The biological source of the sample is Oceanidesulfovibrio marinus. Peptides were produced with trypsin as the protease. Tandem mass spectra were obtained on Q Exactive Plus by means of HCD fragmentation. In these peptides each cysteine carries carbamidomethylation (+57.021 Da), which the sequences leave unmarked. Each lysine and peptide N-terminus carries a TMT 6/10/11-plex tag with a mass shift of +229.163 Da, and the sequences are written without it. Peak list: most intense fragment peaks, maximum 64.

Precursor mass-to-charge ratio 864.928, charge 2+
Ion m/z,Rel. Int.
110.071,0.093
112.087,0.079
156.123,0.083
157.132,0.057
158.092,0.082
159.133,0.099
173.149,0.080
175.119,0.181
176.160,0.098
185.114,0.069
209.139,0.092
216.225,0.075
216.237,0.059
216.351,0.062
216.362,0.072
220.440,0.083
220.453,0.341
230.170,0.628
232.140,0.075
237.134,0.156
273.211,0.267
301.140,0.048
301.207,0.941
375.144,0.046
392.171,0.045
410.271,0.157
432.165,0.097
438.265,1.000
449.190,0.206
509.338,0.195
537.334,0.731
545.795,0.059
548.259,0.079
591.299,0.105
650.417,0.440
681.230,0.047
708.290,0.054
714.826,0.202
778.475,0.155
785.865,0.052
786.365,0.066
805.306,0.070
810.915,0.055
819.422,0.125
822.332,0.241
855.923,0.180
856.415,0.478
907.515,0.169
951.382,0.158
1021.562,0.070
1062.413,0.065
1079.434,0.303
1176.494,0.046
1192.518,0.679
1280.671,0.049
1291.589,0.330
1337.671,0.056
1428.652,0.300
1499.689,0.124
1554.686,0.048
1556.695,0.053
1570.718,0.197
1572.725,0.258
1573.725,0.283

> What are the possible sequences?
AHVIQENCVGCGR, firm

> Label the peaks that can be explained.
Imm-H (110.071); Imm-R-NH3 (112.087); y_1-NH3 (158.092); y_1 (175.119); HV-CO internal (209.139); intact tag (230.170); y_2 (232.140); HV internal (237.134); a_1 (273.211); b_1 (301.207); y_3-NH3 (375.144); y_3 (392.171); a_2 (410.271); y_4-NH3 (432.165); b_2 (438.265); y_4 (449.190); a_3 (509.338); b_3 (537.334); y_5 (548.259); b_8²⁺ (591.299); b_4 (650.417); y_6 (708.290); y_12²⁺ (714.826); b_5 (778.475); y_7-NH3 (805.306); y_7 (822.332); p-H2O²⁺ (855.923); p-NH3²⁺ (856.415); b_6 (907.515); y_8 (951.382); b_7 (1021.562); y_9-NH3 (1062.413); y_9 (1079.434); y_10 (1192.518); y_11 (1291.589); b_10 (1337.671); y_12 (1428.652)

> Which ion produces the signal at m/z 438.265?
What appears at m/z 438.265 is b_2, namely the first 2 residues (AH), charge 1+.

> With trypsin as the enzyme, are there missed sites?
No missed cleavages.